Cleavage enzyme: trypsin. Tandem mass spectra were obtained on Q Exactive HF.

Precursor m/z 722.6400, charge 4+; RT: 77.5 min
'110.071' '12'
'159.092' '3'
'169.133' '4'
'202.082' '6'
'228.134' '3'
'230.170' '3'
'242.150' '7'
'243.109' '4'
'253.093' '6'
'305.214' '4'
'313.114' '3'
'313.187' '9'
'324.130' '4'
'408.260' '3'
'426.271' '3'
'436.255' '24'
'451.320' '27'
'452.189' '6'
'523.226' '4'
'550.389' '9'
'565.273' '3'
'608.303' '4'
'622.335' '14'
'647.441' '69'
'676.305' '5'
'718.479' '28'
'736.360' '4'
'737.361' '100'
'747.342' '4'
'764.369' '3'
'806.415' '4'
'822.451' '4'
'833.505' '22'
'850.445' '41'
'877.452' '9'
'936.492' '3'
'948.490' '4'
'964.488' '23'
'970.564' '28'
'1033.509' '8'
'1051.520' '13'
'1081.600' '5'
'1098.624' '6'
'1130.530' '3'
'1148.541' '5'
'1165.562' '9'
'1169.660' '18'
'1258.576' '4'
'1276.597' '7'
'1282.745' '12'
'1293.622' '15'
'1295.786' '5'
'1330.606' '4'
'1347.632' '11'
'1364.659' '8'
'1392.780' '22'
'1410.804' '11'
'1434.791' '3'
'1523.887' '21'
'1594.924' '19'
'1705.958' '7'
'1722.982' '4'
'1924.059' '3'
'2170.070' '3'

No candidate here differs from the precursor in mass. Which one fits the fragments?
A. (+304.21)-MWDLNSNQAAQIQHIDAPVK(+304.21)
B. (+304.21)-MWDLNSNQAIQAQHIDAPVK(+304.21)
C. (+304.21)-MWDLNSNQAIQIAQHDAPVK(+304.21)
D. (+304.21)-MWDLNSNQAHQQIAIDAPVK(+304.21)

Answer: C, (+304.21)-MWDLNSNQAIQIAQHDAPVK(+304.21).

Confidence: 99%
Peak assignments: 451.320 (y1 +K(+304.21)), 550.389 (y2 +V), 647.441 (y3 +P), 718.479 (y4 +A), 833.505 (y5 +D), 970.564 (y6 +H), 1098.624 (y7 +Q), 1169.660 (y8 +A), 1282.745 (y9 +I), 1410.804 (y10 +Q), 1523.887 (y11 +I), 1594.924 (y12 +A), 1722.982 (y13 +Q), 1924.059 (y15 +SN), 436.255 (b1 +(+304.21)-M), 622.335 (b2 +W), 737.361 (b3 +D), 850.445 (b4 +L), 964.488 (b5 +N), 1051.520 (b6 +S), 1165.562 (b7 +N), 1293.622 (b8 +Q), 1364.659 (b9 +A), 2170.070 (b16), 1081.600 (y7-NH3), 1392.780 (y10-H2O), 1705.958 (y13-NH3), 1033.509 (b6-H2O), 1148.541 (b7-NH3), 1276.597 (b8-NH3), 1347.632 (b9-NH3), 408.260 (a1), 822.451 (a4), 936.492 (a5), 202.082 (internal-NS), 228.134 (internal-LN), 242.150 (internal-IQ), 243.109 (internal-NQ), 253.093 (internal-HD), 313.187 (internal-QAI), 324.130 (internal-HDA), 426.271 (internal-AIQI), 452.189 (internal-AQHD), 110.071 (imm(H)), 159.092 (imm(W)), 305.214 (whole tag)